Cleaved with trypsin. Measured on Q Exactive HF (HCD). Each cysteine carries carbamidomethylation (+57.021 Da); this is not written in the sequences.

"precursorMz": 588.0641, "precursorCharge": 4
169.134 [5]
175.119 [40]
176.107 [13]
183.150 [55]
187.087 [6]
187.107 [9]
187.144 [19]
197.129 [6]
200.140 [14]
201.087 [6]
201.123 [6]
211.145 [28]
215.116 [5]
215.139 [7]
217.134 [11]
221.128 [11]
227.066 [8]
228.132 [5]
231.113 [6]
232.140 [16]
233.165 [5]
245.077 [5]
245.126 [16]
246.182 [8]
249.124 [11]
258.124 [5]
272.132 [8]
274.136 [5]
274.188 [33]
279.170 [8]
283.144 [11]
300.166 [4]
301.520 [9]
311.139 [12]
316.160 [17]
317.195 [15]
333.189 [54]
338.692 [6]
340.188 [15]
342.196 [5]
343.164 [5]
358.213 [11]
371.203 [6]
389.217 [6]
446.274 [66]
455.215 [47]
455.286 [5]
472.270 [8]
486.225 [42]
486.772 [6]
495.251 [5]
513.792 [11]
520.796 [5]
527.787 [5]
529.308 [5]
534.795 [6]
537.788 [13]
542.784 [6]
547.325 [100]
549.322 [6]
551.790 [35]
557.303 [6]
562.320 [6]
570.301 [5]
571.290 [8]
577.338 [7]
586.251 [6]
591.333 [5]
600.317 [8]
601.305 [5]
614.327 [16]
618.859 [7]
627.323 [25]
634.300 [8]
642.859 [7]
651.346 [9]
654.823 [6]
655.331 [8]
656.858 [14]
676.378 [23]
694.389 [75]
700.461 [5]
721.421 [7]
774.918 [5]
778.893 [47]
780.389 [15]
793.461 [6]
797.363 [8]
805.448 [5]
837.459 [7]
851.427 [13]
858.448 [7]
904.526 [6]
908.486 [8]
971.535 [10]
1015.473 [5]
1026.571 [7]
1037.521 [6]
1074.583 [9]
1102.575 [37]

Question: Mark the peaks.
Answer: [(175.119, "y1+"), (183.150, "int. PI-CO"), (187.144, "int. TI-CO"), (197.129, "int. TI-H2O"), (211.145, "int. PI"), (215.116, "y2-NH3+"), (215.139, "int. TI"), (221.128, "int. FT-CO"), (227.066, "int. ED-H2O"), (231.113, "int. FT-H2O"), (232.140, "y2+"), (245.077, "int. ED"), (249.124, "int. FT"), (272.132, "b2+"), (316.160, "y3-NH3+"), (333.189, "y3+"), (338.692, "y6-H2O++"), (340.188, "int. PIE"), (358.213, "int. PFL"), (371.203, "b3+"), (446.274, "y4+"), (455.215, "int. PIED"), (529.308, "y5-H2O+"), (542.784, "b9-H2O++"), (547.325, "y5+"), (551.790, "b9++"), (600.317, "b10++"), (614.327, "b5+"), (656.858, "b11++"), (676.378, "y6-H2O+"), (694.389, "y6+"), (778.893, "b13++"), (793.461, "y7+"), (858.448, "b7+"), (908.486, "y8+"), (971.535, "b8+"), (1037.521, "y9+"), (1074.583, "a9+"), (1102.575, "b9+")]

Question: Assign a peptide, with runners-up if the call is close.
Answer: RDVDKPFLMPIEDVFTITGR (99%)

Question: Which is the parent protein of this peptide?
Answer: Elongation factor Tu (tuf, A0ABY6ICY7), residues 207 to 226.

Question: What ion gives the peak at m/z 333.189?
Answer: Ion: y3+. m/z: 333.189. Corresponds to the last 3 residues (TGR), charge 1+.

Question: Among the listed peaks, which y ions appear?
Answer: y1, y2, y3, y4, y5, y6, y7, y8 and y9.

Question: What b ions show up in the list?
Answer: b2, b3, b5, b7, b8, b9, b10, b11 and b13.